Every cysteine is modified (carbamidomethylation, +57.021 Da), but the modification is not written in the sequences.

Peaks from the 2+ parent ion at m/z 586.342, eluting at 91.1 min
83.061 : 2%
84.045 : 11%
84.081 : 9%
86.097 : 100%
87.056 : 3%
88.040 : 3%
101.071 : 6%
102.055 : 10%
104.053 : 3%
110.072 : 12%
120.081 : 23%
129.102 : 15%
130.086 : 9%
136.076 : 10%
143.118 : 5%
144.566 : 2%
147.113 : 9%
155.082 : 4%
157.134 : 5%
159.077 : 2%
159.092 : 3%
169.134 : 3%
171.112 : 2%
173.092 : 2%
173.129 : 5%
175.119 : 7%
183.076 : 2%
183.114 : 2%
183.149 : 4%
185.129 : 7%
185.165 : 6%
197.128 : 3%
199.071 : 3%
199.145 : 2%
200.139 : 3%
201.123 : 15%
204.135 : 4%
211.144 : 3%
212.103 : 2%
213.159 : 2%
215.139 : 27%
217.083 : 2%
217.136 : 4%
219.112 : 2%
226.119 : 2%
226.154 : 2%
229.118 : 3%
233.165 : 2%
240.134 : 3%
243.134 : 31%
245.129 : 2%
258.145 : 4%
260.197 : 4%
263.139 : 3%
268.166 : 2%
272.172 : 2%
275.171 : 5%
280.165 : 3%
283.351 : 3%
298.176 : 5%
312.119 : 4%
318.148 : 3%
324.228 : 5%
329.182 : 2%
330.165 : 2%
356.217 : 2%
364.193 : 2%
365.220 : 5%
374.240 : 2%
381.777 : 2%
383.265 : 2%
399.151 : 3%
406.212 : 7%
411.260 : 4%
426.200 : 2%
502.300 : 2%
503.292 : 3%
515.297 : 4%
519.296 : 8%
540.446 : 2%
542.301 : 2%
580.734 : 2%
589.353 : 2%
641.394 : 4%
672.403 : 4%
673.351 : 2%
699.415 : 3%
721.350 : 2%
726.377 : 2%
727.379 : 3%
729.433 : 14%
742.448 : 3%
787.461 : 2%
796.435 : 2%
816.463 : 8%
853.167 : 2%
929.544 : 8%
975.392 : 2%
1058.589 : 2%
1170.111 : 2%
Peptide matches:
  IEISPILMQK (0.99)
Mods: none
Explained intensity: 60%
Protein: Double-strand break repair protein (mre11a, A0A8C4GTU0)
Position in protein: 162-171
Protein's organism: Dicentrarchus labrax
Precursor neutral mass: 1170.669 Da
Residues the ladder does not order: P5-I6
Marked peaks:
mz,ion
86.10,immonium L/I
243.13,b2
215.14,a2
129.10,y1-H2O
201.12,internal-IS
729.43,y6
84.05,immonium E-H2O
102.06,immonium E
84.08,immonium K-NH3
147.11,y1
130.09,y1-NH3
929.54,y8
816.46,y7
519.30,y4
406.21,y3
101.07,immonium Q
324.23,internal-PIL
365.22,y6 2+
275.17,y2
173.13,internal-IS-CO
298.18,internal-ISP
258.15,y2-NH3
411.26,internal-ISPI
183.15,internal-PI-CO
280.17,internal-ISP-H2O
211.14,internal-PI
104.05,immonium M
1058.59,y9
356.22,b3
330.17,internal-EIS
183.11,internal-IS-H2O

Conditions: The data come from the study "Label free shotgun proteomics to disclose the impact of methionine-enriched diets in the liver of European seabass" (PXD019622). The sample was taken from Dicentrarchus labrax. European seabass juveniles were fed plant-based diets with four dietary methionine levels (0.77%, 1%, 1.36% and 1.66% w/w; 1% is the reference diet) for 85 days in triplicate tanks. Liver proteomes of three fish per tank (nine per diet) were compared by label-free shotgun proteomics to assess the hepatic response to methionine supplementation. The sample: material: liver; time: 85 days of feeding. Digestion was done with trypsin. For these measurements the instrument was Q Exactive.